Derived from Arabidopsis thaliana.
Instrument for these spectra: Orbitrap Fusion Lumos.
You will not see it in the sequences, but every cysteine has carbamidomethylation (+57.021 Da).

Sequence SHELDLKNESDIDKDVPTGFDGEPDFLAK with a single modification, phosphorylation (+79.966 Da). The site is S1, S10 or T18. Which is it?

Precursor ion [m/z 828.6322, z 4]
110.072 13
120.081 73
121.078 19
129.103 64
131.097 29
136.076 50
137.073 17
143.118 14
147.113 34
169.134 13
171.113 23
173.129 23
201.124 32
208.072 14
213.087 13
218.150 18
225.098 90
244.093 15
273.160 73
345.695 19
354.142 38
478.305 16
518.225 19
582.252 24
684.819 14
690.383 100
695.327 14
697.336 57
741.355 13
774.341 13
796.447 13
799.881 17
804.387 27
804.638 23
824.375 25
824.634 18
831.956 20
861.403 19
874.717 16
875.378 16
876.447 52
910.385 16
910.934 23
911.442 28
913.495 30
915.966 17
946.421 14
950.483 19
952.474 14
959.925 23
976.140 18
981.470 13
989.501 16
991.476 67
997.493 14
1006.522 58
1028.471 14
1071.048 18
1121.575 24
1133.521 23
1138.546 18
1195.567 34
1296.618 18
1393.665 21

Checked against y13^2 at 697.336, y12 at 1296.618 and y13 at 1393.665: S10 fits, no fit for T18. Ion evidence (b2 at 225.098, b3 at 354.142 and b5 at 582.252) fits S10, not S1. The residue carrying it is S10: SHELDLKNES[Phospho]DIDKDVPTGFDGEPDFLAK.

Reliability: confident
Interpreted peaks: 110.072 = Imm-H | 120.081 = Imm-F | 129.103 = y1-H2O | 147.113 = y1 | 201.124 = y2-NH3 | 213.087 = int PD | 218.150 = y2 | 225.098 = b2 | 244.093 = int NE | 345.695 = y6^2 | 354.142 = b3 | 478.305 = y4 | 518.225 = int PTGFD | 582.252 = b5 | 690.383 = y6 | 697.336 = y13^2 | 804.387 = y15^2 | 824.375 = p-NH3^4 | 824.634 = p-NH3^4 13C | 861.403 = b15-H3PO4^2 | 874.717 = b23^3 | 876.447 = y8 | 910.385 = b15^2 | 910.934 = b16-H3PO4^2 | 911.442 = b16-H3PO4^2 13C | 959.925 = b16^2 | 991.476 = y9 | 1138.546 = y10 | 1195.567 = y11 | 1296.618 = y12 | 1393.665 = y13